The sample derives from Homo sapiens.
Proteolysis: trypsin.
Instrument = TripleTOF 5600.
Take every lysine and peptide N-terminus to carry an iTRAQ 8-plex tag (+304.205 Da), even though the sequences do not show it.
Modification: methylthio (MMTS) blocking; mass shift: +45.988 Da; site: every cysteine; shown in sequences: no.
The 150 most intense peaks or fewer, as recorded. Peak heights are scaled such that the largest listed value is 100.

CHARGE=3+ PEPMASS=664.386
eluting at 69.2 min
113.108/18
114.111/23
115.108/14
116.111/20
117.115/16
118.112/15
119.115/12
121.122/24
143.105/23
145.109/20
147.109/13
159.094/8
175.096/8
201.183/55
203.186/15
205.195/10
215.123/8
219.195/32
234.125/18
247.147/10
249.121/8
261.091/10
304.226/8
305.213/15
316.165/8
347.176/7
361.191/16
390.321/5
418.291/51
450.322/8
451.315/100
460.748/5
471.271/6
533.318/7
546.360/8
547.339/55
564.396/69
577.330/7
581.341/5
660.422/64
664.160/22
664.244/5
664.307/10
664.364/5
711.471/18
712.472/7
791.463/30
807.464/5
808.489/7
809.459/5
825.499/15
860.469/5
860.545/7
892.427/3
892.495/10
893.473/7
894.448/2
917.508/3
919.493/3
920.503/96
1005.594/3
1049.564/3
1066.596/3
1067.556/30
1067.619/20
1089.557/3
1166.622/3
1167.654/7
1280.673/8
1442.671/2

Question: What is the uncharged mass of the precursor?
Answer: Applying (m/z − 1.00728) × 3 yields 1990.136 Da.

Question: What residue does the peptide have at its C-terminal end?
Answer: K, that is, lysine.

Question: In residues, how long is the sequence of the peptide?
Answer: It has 11 residues.

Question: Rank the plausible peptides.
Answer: LEIMEFVNFLK 99%

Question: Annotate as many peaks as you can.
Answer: y1 (451.315) | y2 (564.396) | y3 (711.471) | y4 (825.499) | b1 (418.291) | b2 (547.339) | b3 (660.422) | b4 (791.463) | b5 (920.503) | b6 (1067.556) | b7 (1166.622) | b8 (1280.673) | y4-17 (808.489) | b6-18 (1049.564) | tag reporter (113.108) | tag reporter (114.111) | tag reporter (115.108) | tag reporter (116.111) | tag reporter (117.115) | tag reporter (118.112) | tag reporter (119.115) | tag reporter (121.122) | y3 isotope (712.472)

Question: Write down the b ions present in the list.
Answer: b1, b2, b3, b4, b5, b6, b7 and b8.

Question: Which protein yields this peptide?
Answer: Mitochondrial inner membrane m-AAA protease component AFG3L2 (AFG3L2, Q9Y4W6), residues 318 to 328.